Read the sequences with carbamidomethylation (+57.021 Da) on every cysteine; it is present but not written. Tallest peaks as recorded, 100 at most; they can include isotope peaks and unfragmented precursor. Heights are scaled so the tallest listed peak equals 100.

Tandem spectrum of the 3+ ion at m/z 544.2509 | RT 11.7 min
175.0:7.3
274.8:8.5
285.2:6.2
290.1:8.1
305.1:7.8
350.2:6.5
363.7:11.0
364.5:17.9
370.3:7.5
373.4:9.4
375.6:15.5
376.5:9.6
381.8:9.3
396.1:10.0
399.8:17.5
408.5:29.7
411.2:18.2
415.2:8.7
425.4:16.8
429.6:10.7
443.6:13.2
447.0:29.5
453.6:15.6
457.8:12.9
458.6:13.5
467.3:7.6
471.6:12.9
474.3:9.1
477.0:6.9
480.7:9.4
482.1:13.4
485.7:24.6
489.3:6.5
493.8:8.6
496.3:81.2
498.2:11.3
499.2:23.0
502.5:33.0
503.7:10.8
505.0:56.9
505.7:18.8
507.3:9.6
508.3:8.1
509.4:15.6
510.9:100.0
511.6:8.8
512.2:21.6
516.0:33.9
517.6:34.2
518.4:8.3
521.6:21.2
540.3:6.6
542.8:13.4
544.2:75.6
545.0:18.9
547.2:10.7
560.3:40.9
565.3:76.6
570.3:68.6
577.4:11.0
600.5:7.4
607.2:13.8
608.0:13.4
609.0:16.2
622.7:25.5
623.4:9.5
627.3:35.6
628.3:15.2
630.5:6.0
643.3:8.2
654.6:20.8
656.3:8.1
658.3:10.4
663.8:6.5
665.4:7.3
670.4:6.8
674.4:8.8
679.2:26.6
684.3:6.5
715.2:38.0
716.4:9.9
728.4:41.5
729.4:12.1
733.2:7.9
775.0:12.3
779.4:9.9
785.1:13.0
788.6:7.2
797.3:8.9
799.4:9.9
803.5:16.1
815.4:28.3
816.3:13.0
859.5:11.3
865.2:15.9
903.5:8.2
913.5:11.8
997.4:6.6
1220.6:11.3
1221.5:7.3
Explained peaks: 175.0 y1 +R, 411.2 y3 +HV, 540.3 y4 +E, 627.3 y5 +S, 728.4 y6 +T, 815.4 y7 +S, 458.6 y8^2 +T, 609.0 y11^2 +ENG, 415.2 b3 +REE, 658.3 b5 +EN, 715.2 b6 +G, 903.5 b8 +TS, 502.5 b9^2 +T, 1220.6 b11 +SE, 679.2 b12^2 +H, 670.4 b12-H2O^2, 408.5 y7^2 or b7^2, 628.3 y5 iso1, 716.4 b6 iso1, 729.4 y6 iso1, 1221.5 b11 iso1
First choice: REEENGTSTSEHVR (prob. 0.99)
Modified residues: none; Calculated mass: 1629.7343 Da; Precursor error: -2.1 ppm; Backbone bonds with an ion: 10 of 13; From protein: Ral GTPase-activating protein subunit alpha-1 (Ralgapa1, Q6GYP7); Location: 481-494; Observed mass: 1629.731 Da; Order taken from the database: R1-E3, E4-N5

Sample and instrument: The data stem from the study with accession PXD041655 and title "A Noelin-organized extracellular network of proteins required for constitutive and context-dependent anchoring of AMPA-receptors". Species listed for the study: Mus musculus and Rattus norvegicus. Conditions of this sample: method: Orbitrap Elite, nanoLC-MS/MS, CID top-10, positive; genotype: wild type; treatment: affinity purification with anti-GluA1-4 antibody mix. The digest was prepared with trypsin. The spectra were recorded with CID fragmentation. MS2 resolution: low (0.5 m/z tolerance).